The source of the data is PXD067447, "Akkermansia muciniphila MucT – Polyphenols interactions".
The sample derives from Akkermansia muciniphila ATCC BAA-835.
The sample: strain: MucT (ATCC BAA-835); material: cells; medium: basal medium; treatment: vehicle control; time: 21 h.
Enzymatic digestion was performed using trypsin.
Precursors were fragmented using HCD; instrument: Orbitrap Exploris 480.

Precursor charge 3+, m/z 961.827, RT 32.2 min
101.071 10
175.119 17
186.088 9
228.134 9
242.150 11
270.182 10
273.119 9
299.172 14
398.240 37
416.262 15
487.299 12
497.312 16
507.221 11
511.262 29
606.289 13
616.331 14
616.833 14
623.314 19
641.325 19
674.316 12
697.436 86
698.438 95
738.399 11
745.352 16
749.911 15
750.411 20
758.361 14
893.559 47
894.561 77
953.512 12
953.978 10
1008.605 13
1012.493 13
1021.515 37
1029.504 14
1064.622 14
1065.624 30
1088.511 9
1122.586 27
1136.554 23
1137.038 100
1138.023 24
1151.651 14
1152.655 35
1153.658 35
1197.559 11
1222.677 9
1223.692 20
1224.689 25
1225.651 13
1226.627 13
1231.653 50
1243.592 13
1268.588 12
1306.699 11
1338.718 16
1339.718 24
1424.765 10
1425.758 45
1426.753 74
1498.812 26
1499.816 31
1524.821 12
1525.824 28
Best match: QGSPATVPAEFSAAAPGLPLPADANHAAVR
Assignment confidence: probable
Modifications: none
Molecular formula: C127H199N37O40
Monoisotopic mass: 2882.4675 Da
Bonds covered: 10 of 29
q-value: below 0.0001
Organism: Akkermansia muciniphila
Neutral mass: 2882.459 Da
Annotated peaks:
101.071 10 a1
175.119 17 y1
186.088 9 b2
228.134 9 n/a
242.150 11 int(AAV)
270.182 10 n/a
273.119 9 b3
299.172 14 n/a
398.240 37 n/a
416.262 15 y4
487.299 12 n/a
497.312 16 n/a
507.221 11 n/a
511.262 29 y10++
606.289 13 n/a
616.331 14 y12++
616.833 14 y12++ 13C
623.314 19 b7-H2O
641.325 19 b7
674.316 12 n/a
697.436 86 n/a
698.438 95 n/a
738.399 11 y7
745.352 16 n/a
749.911 15 y15++
750.411 20 y15++ 13C
758.361 14 n/a
893.559 47 n/a
894.561 77 n/a
953.512 12 n/a
953.978 10 n/a
1008.605 13 n/a
1012.493 13 n/a
1021.515 37 y10
1029.504 14 n/a
1064.622 14 n/a
1065.624 30 n/a
1088.511 9 n/a
1122.586 27 n/a
1136.554 23 n/a
1137.038 100 n/a
1138.023 24 n/a
1151.651 14 n/a
1152.655 35 n/a
1153.658 35 n/a
1197.559 11 n/a
1222.677 9 n/a
1223.692 20 n/a
1224.689 25 n/a
1225.651 13 n/a
1226.627 13 n/a
1231.653 50 y12
1243.592 13 b13
1268.588 12 n/a
1306.699 11 n/a
1338.718 16 n/a
1339.718 24 n/a
1424.765 10 n/a
1425.758 45 n/a
1426.753 74 n/a
1498.812 26 y15
1499.816 31 y15 13C
1524.821 12 n/a
1525.824 28 n/a
Looks chimeric with: VGIQVSDASGNPVPLAQLR (2+), giving b3 270.182, b4 398.240, y4 487.299, b5 497.312, y6 697.436, y8 893.559, y10 1064.622, y11 1151.651